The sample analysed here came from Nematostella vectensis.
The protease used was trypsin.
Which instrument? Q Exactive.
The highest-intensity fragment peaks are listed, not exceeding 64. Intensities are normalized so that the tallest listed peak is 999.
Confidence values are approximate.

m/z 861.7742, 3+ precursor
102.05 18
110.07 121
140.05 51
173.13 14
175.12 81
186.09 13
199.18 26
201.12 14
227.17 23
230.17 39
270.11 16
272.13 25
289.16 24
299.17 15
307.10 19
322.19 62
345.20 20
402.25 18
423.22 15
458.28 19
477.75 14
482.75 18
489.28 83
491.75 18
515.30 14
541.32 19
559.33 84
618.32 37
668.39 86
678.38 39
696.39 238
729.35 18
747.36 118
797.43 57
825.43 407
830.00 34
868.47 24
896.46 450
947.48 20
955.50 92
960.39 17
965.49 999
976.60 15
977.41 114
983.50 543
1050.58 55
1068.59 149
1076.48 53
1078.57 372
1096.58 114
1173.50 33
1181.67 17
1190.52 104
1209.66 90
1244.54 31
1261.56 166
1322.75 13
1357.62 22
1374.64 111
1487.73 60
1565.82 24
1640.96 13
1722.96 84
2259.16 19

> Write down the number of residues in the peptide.
Peptide length = 21 residues.

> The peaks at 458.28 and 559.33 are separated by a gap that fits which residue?
The spacing comes out at 101.05. That corresponds to threonine (T), residue mass 101.05.

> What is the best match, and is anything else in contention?
[TMT6plex]-DLTHEASIIIANVDDEESLNR (prob. 99%)

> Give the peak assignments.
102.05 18 imm(E)
110.07 121 imm(H)
140.05 51 ?
173.13 14 internal-SI-CO
175.12 81 y1
186.09 13 internal-AN
199.18 26 internal-II-CO
201.12 14 internal-SI
227.17 23 internal-II
230.17 39 tag ion
270.11 16 ?
272.13 25 y2-NH3
289.16 24 y2
299.17 15 internal-IAN
307.10 19 ?
322.19 62 ?
345.20 20 b1
402.25 18 y3
423.22 15 ?
458.28 19 b2
477.75 14 ?
482.75 18 ?
489.28 83 y4
491.75 18 ?
515.30 14 ?
541.32 19 b3-H2O
559.33 84 b3
618.32 37 y5
668.39 86 a4
678.38 39 b4-H2O
696.39 238 b4
729.35 18 y6-H2O
747.36 118 y6
797.43 57 a5
825.43 407 b5
830.00 34 ?
868.47 24 a6
896.46 450 b6
947.48 20 ?
955.50 92 a7
960.39 17 y8-NH3
965.49 999 b7-H2O
976.60 15 ?
977.41 114 y8
983.50 543 b7
1050.58 55 ?
1068.59 149 a8
1076.48 53 y9
1078.57 372 b8-H2O
1096.58 114 b8
1173.50 33 y10-NH3
1181.67 17 a9
1190.52 104 y10
1209.66 90 b9
1244.54 31 y11-NH3
1261.56 166 y11
1322.75 13 b10
1357.62 22 y12-NH3
1374.64 111 y12
1487.73 60 y13
1565.82 24 ?
1640.96 13 ?
1722.96 84 ?
2259.16 19 ?

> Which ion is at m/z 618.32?
The ion at m/z 618.32 is y5, corresponding to the last 5 residues (ESLNR), charge 1+.

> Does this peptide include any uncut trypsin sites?
Count: 0.